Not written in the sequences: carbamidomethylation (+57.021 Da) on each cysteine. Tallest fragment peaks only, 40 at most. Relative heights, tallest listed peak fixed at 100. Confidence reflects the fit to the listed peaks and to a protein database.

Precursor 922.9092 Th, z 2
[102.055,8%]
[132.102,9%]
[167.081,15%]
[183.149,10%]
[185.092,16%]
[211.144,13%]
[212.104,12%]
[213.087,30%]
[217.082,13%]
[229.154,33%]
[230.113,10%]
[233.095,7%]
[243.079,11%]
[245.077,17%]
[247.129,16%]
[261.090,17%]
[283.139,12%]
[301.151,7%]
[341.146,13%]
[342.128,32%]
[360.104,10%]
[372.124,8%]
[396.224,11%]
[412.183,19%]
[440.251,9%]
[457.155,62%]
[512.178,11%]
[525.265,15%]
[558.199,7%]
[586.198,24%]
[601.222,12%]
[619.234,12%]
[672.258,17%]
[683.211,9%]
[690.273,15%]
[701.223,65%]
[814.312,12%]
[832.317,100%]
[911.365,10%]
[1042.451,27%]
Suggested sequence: none found
Measured neutral mass: 1843.804 Da

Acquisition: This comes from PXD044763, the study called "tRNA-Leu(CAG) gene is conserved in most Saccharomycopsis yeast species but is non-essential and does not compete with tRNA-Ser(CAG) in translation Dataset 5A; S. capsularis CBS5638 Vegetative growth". Sample species: Saccharomycopsis capsularis. Peptides were generated by digestion with trypsin. The data come from Q Exactive. Where isotope peaks gave a fragment's charge, it was converted to its singly charged m/z.